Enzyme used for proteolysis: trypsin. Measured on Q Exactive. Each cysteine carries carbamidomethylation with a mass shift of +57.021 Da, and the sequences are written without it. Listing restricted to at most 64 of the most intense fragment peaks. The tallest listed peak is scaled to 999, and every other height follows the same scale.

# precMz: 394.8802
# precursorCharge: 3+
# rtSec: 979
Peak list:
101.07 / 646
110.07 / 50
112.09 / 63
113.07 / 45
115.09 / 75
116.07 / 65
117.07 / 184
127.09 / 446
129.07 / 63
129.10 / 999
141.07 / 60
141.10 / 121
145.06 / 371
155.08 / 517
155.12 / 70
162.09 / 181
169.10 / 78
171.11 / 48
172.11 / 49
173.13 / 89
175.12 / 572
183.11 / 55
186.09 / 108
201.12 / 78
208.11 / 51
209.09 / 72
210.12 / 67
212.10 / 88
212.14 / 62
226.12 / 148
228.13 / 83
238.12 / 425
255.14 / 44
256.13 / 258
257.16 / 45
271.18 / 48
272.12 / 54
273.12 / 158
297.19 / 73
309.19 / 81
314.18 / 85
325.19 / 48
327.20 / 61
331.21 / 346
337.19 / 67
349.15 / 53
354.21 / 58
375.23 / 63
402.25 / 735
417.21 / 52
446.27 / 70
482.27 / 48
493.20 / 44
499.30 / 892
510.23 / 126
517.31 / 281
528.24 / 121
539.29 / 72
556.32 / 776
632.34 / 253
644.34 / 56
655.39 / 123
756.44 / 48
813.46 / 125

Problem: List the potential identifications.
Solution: {"SGQPGTVGPAGVR": 0.99}

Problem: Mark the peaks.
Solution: immonium Q = 101.07, immonium R-NH3 = 112.09, a2 = 117.07, internal PG-CO = 127.09, internal AG = 129.07, internal PA-CO = 141.10, b2 = 145.06, internal PG = 155.08, internal PA = 169.10, internal TV-CO = 173.13, y1 = 175.12, internal TV-H2O = 183.11, internal GQ = 186.09, internal TV = 201.12, internal QP = 226.12, internal AGV = 228.13, internal PGT-H2O = 238.12, internal PGT = 256.13, y2-NH3 = 257.16, b3 = 273.12, y3-NH3 = 314.18, internal VGPA = 325.19, y3 = 331.21, y4 = 402.25, y5-NH3 = 482.27, y5 = 499.30, b6-H2O = 510.23, b6 = 528.24, y6-NH3 = 539.29, y6 = 556.32, y7 = 655.39, y8 = 756.44, y9 = 813.46